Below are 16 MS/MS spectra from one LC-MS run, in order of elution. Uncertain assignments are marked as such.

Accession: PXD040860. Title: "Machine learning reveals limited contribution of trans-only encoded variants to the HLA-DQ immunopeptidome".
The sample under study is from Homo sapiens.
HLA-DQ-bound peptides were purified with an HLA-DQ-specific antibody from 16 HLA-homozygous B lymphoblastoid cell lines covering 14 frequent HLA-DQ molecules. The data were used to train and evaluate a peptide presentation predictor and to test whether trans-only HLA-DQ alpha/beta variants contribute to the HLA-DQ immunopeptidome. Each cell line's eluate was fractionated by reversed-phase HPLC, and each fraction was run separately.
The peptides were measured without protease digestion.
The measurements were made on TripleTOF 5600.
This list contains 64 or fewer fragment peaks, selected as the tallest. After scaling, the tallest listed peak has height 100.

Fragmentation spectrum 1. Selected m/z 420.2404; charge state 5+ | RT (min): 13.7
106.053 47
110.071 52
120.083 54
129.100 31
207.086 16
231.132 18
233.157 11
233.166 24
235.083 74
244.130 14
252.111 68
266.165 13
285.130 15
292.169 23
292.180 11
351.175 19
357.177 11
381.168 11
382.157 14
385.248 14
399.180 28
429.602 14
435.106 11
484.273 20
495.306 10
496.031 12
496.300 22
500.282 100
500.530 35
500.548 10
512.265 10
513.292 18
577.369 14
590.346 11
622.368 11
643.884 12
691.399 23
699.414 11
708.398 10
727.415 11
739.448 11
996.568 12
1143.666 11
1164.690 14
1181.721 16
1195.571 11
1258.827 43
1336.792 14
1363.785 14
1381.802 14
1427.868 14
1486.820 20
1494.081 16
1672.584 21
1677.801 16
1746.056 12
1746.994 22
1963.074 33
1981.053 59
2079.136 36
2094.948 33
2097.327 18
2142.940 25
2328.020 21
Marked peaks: 590.346 (y5) | 727.415 (y6) | 643.884 (y10(2+)) | 429.602 (y10(3+)) | 708.398 (y11(2+)) | 1486.820 (y12) | 1746.994 (y14) | 351.175 (b3) | 996.568 (b16(2+)) | 699.414 (y11-H2O(2+)) | 1981.053 (y16-NH3) | 110.071 (immonium H) | 120.083 (immonium F)
Best hit: VNHFIAEFKRKHKKDIS
Reliability: good
Modifications: none
Elemental formula: C96H153N29O24
Monoisotopic mass: 2096.1643 Da
From protein: Heat shock cognate 71 kDa protein (HSPA8, P11142)
Organism: Homo sapiens
Order not shown by the fragments: V1-H3, F4-I5, F8-K11, K13-I16

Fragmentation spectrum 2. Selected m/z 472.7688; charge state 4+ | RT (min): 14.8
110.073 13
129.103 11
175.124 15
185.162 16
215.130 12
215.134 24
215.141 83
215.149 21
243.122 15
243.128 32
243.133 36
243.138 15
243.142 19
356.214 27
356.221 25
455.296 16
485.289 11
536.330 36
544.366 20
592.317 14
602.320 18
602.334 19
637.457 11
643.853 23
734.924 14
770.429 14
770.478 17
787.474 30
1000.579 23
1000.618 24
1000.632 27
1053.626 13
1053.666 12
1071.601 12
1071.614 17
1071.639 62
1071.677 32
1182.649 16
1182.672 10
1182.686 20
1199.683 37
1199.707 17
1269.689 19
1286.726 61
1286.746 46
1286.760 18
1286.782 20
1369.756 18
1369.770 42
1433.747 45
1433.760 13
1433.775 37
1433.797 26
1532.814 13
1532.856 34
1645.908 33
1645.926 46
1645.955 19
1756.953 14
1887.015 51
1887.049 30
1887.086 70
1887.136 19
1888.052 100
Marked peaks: 544.366 (y5) | 787.474 (y7) | 1000.618 (y9) | 1071.639 (y10) | 536.330 (y10(2+)) | 1199.707 (y11) | 1286.726 (y12) | 1433.760 (y13) | 1532.814 (y14) | 1645.908 (y15) | 592.317 (y16(3+)) | 243.133 (b2) | 356.221 (b3) | 602.320 (b5) | 770.478 (y7-NH3) | 1053.626 (y10-H2O) | 1182.672 (y11-NH3) | 1269.689 (y12-NH3) | 1369.756 (y13-CH4SO) | 1756.953 (y16-H2O) | 215.141 (a2)
Best hit: IELVM[Oxidation]SQANVSRAKAVR
Reliability: firm
Modifications: oxidation on M5
Elemental formula: C79H142N26O25S
Monoisotopic mass: 1887.0360 Da
From protein: Nascent polypeptide-associated complex subunit alpha (NACA, Q13765)
Organism: Homo sapiens
Order not shown by the fragments: N9-V10, S11-R12, A13-R17

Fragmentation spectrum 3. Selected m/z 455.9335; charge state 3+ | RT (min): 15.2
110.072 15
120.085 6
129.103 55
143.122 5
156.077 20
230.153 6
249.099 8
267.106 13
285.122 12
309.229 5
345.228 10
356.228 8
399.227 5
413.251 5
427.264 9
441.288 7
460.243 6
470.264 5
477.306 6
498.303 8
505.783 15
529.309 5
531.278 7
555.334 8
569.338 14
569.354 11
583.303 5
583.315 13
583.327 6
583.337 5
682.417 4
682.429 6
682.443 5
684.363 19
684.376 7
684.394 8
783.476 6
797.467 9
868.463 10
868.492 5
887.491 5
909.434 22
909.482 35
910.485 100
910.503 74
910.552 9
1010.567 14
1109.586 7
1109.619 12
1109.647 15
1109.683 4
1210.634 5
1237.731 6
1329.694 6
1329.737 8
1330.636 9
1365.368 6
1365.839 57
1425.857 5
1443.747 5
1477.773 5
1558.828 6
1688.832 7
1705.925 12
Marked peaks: 156.077 (y1) | 285.122 (y2) | 583.315 (y5) | 684.363 (y6) | 797.467 (y7) | 399.227 (y7(2+)) | 868.492 (y8) | 470.264 (y9(2+)) | 1010.567 (y10) | 505.783 (y10(2+)) | 1109.619 (y11) | 1237.731 (y12) | 356.228 (b4) | 427.264 (b5) | 498.303 (b6) | 569.338 (b7) | 682.429 (b8) | 783.476 (b9) | 267.106 (y2-H2O) | 110.072 (immonium H)
Best hit: GAKVAAALTKAVEH
Reliability: firm
Modifications: none
Elemental formula: C60H104N18O18
Monoisotopic mass: 1364.7776 Da
From protein: Hemoglobin subunit alpha (HBA, P01966)
Organism: Bos taurus
Order not shown by the fragments: G1-A2, K10-V12

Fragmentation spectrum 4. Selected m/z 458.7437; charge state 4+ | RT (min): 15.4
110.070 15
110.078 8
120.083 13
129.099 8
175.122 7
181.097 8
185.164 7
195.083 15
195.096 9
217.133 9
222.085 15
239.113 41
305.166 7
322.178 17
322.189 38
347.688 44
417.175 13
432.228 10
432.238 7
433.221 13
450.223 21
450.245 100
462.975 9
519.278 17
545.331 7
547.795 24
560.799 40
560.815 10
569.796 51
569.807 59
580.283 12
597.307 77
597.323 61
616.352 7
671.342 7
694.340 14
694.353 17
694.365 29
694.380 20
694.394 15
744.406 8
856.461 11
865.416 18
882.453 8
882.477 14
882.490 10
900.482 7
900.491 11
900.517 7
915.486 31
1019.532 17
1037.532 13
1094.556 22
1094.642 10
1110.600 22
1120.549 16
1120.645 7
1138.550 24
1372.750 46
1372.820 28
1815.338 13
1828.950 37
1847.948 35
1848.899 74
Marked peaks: 175.122 (y1) | 322.189 (y2) | 450.245 (y3) | 597.307 (y4) | 694.365 (y5) | 347.688 (y5(2+)) | 882.453 (y7) | 239.113 (b2) | 1037.532 (b10) | 519.278 (b10(2+)) | 569.807 (b11(2+)) | 305.166 (y2-NH3) | 432.238 (y3-H2O) | 433.221 (y3-NH3) | 580.283 (y4-NH3) | 865.416 (y7-NH3) | 1019.532 (b10-H2O) | 560.799 (b11-H2O(2+)) | 110.070 (immonium H) | 120.083 (immonium F)
Best hit: THKGEIRGASTPFQFR
Reliability: firm
Modifications: none
Elemental formula: C81H126N26O23
Monoisotopic mass: 1830.9489 Da
From protein: Tax1-binding protein 1 (TAX1BP1, Q86VP1)
Organism: Homo sapiens
Order not shown by the fragments: T1-H2, K3-A9

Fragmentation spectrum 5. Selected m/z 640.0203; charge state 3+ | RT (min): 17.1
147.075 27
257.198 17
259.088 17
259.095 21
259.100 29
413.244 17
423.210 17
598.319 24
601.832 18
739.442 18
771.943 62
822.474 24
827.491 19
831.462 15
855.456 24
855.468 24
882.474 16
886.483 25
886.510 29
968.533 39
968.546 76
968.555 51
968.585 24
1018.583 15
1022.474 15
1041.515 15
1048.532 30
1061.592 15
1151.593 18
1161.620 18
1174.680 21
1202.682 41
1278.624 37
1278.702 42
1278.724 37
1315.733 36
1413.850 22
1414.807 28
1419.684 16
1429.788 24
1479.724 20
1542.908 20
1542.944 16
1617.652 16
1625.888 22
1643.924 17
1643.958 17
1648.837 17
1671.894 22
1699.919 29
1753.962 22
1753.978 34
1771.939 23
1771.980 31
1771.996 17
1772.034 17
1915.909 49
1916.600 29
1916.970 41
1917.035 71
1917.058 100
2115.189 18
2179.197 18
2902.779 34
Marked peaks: 147.075 (y1) | 739.442 (b7) | 968.555 (b9) | 1202.682 (b11) | 601.832 (b11(2+)) | 1315.733 (b12) | 1414.807 (b13) | 771.943 (b14(2+)) | 1643.924 (b15) | 822.474 (b15(2+)) | 1771.980 (b16) | 886.483 (b16(2+)) | 1161.620 (y10-H2O) | 1625.888 (b15-H2O) | 1753.978 (b16-H2O)
Best hit: LPSTRLATQPHLVQTQQ
Reliability: firm
Modifications: none
Elemental formula: C83H140N26O26
Monoisotopic mass: 1917.0432 Da
From protein: Neurogenic locus notch homolog protein 1 (NOTCH1, P46531)
Organism: Homo sapiens
Order not shown by the fragments: L1-A7, T8-Q9, P10-H11

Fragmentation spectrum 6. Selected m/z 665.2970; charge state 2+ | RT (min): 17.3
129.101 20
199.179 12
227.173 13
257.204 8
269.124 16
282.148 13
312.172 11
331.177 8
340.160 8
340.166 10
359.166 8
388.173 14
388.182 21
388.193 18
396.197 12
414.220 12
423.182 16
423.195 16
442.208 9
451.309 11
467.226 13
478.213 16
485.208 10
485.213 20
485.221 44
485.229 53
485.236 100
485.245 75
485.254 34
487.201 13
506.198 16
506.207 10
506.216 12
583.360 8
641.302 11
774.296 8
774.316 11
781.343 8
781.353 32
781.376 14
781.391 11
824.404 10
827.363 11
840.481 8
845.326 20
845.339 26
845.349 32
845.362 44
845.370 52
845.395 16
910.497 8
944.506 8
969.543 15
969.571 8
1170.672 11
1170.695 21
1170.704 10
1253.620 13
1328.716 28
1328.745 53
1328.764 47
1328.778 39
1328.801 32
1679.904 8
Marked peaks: 388.182 (y5) | 485.236 (y6) | 506.207 (b5) | 845.362 (b10) | 467.226 (y6-H2O) | 442.208 (b5-CH4SO) | 478.213 (a5)
Best hit: M[Oxidation]PGGFPGGGAPPSGGA
Reliability: fair
Lower-ranked matches: MP[Oxidation]GGFPGGGAPPSGGA (speculative)
Same sequence; the site is what is uncertain.
From protein: Heat shock cognate 71 kDa protein (HSPA8, P11142)
Organism: Homo sapiens

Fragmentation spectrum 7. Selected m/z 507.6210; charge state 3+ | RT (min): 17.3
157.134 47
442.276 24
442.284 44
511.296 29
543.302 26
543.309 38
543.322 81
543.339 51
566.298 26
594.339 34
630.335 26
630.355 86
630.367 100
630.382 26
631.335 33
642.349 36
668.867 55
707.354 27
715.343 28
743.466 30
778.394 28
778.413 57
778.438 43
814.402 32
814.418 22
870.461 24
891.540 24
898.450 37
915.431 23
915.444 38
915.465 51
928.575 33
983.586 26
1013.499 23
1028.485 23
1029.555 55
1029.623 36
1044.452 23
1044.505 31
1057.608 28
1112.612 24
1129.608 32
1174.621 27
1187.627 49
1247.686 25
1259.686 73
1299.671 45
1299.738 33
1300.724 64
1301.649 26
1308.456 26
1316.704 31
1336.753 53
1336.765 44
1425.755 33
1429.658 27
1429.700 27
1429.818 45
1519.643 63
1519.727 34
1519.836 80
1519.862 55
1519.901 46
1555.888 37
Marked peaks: 442.276 (y4) | 543.322 (y5) | 630.355 (y6) | 1029.555 (y10) | 668.867 (y13(2+)) | 778.413 (b8) | 157.134 (a2)
Best hit: AIGLHTGQISTARPV
Reliability: good
Modifications: none
Elemental formula: C66H113N21O20
Monoisotopic mass: 1519.8471 Da
From protein: Protocadherin gamma-C3 (PCDHGC3, Q9UN70)
Organism: Homo sapiens
Order not shown by the fragments: A1-I2, G3-H5, T6-Q8, A12-V15

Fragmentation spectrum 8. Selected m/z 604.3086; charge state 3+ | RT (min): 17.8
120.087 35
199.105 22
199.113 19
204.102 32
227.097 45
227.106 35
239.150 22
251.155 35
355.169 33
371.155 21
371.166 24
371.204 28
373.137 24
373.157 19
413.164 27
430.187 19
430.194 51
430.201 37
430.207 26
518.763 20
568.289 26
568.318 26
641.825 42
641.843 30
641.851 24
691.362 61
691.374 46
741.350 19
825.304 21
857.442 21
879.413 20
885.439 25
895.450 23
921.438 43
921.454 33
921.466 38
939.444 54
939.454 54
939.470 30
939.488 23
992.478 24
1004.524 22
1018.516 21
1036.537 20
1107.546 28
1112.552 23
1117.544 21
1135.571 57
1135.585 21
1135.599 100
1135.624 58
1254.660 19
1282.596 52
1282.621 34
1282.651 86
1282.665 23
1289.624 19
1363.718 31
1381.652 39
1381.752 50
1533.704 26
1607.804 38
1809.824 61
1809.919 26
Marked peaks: 430.194 (y4) | 251.155 (b2) | 939.470 (b9) | 1036.537 (b10) | 518.763 (b10(2+)) | 1135.585 (b11) | 568.289 (b11(2+)) | 1282.651 (b12) | 641.825 (b12(2+)) | 691.362 (b13(2+)) | 1607.804 (b15) | 413.164 (y4-NH3) | 921.454 (b9-H2O) | 1018.516 (b10-H2O) | 1363.718 (b13-H2O) | 1254.660 (a12) | 430.207 (internal DRSA)
Best hit: LHTDRSAGTPVFVPEQG
Reliability: good
Modifications: none
Elemental formula: C79H123N23O26
Monoisotopic mass: 1809.9010 Da
From protein: TNF receptor-associated factor 3 (TRAF3, Q13114)
Organism: Homo sapiens
Order not shown by the fragments: L1-H2, T3-T9, P14-E15, Q16-G17

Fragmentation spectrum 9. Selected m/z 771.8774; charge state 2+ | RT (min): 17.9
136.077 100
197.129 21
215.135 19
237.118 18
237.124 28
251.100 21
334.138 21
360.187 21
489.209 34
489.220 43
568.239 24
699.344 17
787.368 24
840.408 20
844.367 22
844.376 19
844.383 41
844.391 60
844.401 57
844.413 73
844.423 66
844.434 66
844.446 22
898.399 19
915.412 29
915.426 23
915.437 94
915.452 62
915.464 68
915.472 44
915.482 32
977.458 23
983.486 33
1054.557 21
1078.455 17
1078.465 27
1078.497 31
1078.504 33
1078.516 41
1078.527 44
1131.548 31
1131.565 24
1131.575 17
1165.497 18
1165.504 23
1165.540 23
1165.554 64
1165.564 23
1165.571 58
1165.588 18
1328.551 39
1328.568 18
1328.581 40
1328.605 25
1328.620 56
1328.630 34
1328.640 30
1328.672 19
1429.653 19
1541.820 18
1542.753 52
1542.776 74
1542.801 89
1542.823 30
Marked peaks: 489.209 (y5) | 844.413 (y9) | 915.452 (y10) | 1078.504 (y11) | 1165.540 (y12) | 1328.605 (y13) | 1429.653 (y14) | 215.135 (b2) | 699.344 (b6) | 983.486 (b9) | 197.129 (b2-H2O) | 360.187 (b3-H2O) | 136.077 (immonium Y)
Best hit: ITYSYAGARAPMGQG
Reliability: good
Modifications: none
Elemental formula: C67H103N19O21S
Monoisotopic mass: 1541.7297 Da
From protein: Low-density lipoprotein receptor-related protein 10 (LRP10, Q7Z4F1)
Organism: Homo sapiens
Order not shown by the fragments: G7-R9, P11-G15

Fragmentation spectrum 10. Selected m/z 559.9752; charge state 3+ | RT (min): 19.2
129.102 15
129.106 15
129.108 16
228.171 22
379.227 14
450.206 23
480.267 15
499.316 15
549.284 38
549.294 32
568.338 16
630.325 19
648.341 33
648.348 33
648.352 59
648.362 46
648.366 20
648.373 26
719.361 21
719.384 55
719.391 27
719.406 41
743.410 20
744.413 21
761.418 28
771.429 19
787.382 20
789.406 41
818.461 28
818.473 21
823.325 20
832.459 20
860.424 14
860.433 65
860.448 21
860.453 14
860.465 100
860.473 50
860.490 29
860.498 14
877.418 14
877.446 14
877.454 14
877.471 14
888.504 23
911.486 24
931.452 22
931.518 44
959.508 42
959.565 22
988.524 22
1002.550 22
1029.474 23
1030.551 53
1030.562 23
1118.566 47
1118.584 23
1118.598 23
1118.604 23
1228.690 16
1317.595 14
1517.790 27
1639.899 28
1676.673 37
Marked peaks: 549.284 (y5) | 648.352 (y6) | 719.391 (y7) | 818.461 (y8) | 789.406 (b7) | 860.453 (b8) | 959.508 (b9) | 480.267 (b9(2+)) | 1030.562 (b10) | 1228.690 (b12) | 761.418 (a7) | 832.459 (a8) | 931.518 (a9)
Best hit: TPEKGYLAVAVVKTSD
Reliability: good
Modifications: none
Elemental formula: C75H124N18O25
Monoisotopic mass: 1676.8985 Da
From protein: Serotransferrin (TF, Q29443)
Organism: Bos taurus
Order not shown by the fragments: T1-L7, K13-D16

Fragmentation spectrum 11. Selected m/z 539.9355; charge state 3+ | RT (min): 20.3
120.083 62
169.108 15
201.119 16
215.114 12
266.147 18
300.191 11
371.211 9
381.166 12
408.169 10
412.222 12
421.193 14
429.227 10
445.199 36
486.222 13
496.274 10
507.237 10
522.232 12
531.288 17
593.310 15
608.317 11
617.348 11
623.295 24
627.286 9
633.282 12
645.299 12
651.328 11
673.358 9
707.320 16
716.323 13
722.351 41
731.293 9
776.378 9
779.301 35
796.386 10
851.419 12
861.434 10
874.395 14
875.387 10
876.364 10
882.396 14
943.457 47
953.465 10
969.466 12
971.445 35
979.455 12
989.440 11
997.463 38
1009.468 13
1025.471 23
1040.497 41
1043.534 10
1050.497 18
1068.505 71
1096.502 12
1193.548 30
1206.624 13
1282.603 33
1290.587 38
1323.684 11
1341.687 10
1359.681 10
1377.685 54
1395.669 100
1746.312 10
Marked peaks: 651.328 (y6) | 722.351 (y7) | 1025.471 (y10) | 1096.502 (y11) | 1193.548 (y12) | 1290.587 (y13) | 1395.669 (b14) | 1377.685 (b14-H2O) | 300.191 (a3) | 266.147 (internal PPA) | 120.083 (immonium F)
Best hit: VDLPPASSEARNSAFG
Reliability: good
Modifications: none
Elemental formula: C69H108N20O25
Monoisotopic mass: 1616.7794 Da
From protein: Tumor necrosis factor ligand superfamily member 9 (TNFSF9, P41273)
Organism: Homo sapiens
Order not shown by the fragments: V1-L3, S7-E9, R11-A14, F15-G16

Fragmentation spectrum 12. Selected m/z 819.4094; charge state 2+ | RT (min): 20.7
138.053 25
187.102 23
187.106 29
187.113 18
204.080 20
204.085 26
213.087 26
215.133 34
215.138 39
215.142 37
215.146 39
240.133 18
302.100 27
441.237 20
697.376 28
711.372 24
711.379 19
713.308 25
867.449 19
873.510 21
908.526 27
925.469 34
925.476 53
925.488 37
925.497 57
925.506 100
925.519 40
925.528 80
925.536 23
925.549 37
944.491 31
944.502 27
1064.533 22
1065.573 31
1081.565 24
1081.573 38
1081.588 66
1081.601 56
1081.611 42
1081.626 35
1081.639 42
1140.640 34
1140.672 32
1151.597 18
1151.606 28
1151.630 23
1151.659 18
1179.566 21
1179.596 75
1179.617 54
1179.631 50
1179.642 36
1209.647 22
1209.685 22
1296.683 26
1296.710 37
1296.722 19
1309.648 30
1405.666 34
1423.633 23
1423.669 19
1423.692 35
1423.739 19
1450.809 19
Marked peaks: 215.138 (y2) | 925.506 (y8) | 1081.601 (y10) | 1209.647 (y12) | 1296.683 (y13) | 697.376 (y14(2+)) | 713.308 (b8) | 1309.648 (b13) | 1423.692 (b14) | 1405.666 (b14-H2O)
Best hit: EDPSGAGVPRTLENPV
Reliability: good
Modifications: none
Elemental formula: C69H112N20O26
Monoisotopic mass: 1636.8057 Da
From protein: Transient receptor potential cation channel subfamily V member 2 (TRPV2, Q9Y5S1)
Organism: Homo sapiens
Order not shown by the fragments: E1-D2, G5-A6, G7-V8, P9-E13, P15-V16

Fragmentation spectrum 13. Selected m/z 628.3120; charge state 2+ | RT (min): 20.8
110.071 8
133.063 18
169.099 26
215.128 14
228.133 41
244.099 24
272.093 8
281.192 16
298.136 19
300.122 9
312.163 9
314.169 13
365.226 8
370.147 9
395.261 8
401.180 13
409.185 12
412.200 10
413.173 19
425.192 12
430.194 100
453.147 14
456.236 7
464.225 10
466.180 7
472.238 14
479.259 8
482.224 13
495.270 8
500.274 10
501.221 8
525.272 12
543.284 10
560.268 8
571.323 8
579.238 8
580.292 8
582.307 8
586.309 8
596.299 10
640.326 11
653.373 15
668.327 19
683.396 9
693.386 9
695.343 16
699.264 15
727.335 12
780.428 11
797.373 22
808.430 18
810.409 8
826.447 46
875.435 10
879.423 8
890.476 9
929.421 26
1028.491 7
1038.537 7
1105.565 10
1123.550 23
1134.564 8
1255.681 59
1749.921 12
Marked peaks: 133.063 (y1) | 430.194 (y4) | 543.284 (y5) | 929.421 (y9) | 1028.491 (y10) | 228.133 (b2) | 826.447 (b8) | 1123.550 (b11) | 413.173 (y4-NH3) | 525.272 (y5-H2O) | 695.343 (b7-H2O) | 808.430 (b8-H2O) | 1105.565 (b11-H2O) | 300.122 (internal PDS)
Best hit: LNVPDSSLPAEN
Reliability: good
Modifications: none
Elemental formula: C53H86N14O21
Monoisotopic mass: 1254.6092 Da
Order not shown by the fragments: L1-N2, P4-S7, P9-E11

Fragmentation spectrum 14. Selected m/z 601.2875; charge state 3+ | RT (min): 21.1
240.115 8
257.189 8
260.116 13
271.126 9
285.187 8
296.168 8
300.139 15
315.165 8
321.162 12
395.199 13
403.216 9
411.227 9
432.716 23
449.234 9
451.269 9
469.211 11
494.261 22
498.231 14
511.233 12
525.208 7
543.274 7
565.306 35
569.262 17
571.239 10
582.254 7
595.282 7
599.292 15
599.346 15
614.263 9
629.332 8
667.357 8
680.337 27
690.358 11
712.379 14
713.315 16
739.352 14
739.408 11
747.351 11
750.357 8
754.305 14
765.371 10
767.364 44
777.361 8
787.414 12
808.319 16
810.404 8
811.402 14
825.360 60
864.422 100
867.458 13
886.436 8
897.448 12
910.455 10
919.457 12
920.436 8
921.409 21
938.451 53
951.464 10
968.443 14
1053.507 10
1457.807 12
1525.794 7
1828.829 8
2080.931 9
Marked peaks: 395.199 (y3) | 565.306 (y5) | 680.337 (y6) | 767.364 (y7) | 864.422 (y8) | 432.716 (y8(2+)) | 754.305 (b7) | 825.360 (b8) | 938.451 (b9) | 321.162 (y2-NH3) | 808.319 (b8-NH3) | 920.436 (b9-H2O) | 921.409 (b9-NH3) | 595.282 (precursor-H2O(3+))
Best hit: [Gln->pyro-Glu]-QDPKMNGALPSDAVGYR
Reliability: good
Modifications: cyclisation to pyroglutamate on the N-terminus
Elemental formula: C77H120N22O26S
Monoisotopic mass: 1800.8465 Da
From protein: Sodium-coupled neutral amino acid transporter 5 (SLC38A5, Q8WUX1)
Organism: Homo sapiens
Order not shown by the fragments: Q1-G7, A13-V14, G15-R17

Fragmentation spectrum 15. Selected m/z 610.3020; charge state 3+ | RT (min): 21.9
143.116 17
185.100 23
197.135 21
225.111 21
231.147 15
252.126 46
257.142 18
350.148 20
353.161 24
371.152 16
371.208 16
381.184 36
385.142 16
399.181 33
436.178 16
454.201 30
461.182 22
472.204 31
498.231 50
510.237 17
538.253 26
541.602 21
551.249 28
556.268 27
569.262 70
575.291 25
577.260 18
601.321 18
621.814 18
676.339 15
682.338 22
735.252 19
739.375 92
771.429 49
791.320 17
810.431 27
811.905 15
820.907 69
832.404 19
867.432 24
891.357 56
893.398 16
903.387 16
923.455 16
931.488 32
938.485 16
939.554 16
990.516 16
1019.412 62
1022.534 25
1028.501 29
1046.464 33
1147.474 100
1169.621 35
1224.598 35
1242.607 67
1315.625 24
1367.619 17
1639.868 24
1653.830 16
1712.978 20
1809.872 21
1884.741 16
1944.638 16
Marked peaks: 371.152 (b4) | 472.204 (b5) | 569.262 (b6) | 1242.607 (b13) | 621.814 (b13(2+)) | 820.907 (b17(2+)) | 454.201 (b5-H2O) | 551.249 (b6-H2O) | 1224.598 (b13-H2O) | 811.905 (b17-H2O(2+))
Best hit: DPGTTPPGHSVPVPATELG
Reliability: good
Modifications: none
Elemental formula: C80H125N21O28
Monoisotopic mass: 1827.9003 Da
From protein: Tumor necrosis factor receptor superfamily member 13C (TNFRSF13C, Q96RJ3)
Organism: Homo sapiens
Order not shown by the fragments: D1-T4, P7-V13, P14-E17, L18-G19

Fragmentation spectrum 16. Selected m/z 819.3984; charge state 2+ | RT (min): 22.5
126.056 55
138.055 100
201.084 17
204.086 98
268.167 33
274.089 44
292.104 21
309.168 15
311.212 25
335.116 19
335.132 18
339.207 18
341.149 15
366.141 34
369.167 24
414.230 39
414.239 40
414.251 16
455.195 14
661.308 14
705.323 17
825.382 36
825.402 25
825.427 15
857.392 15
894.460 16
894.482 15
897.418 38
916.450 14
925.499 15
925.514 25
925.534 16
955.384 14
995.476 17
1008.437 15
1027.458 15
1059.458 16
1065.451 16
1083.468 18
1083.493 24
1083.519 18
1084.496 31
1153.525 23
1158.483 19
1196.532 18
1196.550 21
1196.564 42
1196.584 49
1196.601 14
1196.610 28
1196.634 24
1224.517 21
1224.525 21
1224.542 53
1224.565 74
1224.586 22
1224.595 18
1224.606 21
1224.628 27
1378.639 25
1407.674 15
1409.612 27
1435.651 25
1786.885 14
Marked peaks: 414.239 (y5) | 825.402 (b7) | 1153.525 (b11) | 1224.565 (b12) | 661.308 (b13(2+)) | 1378.639 (b14) | 1196.564 (a12)
Best hit: [Acetyl]-MEPRPTAPSSGAPGLAG
Reliability: good
Modifications: acetylation on the N-terminus
Elemental formula: C69H112N20O24S
Monoisotopic mass: 1636.7879 Da
From protein: Solute carrier family 12 member 2 (SLC12A2, P55011)
Organism: Homo sapiens
Order not shown by the fragments: M1-A7, P8-G11, L15-G17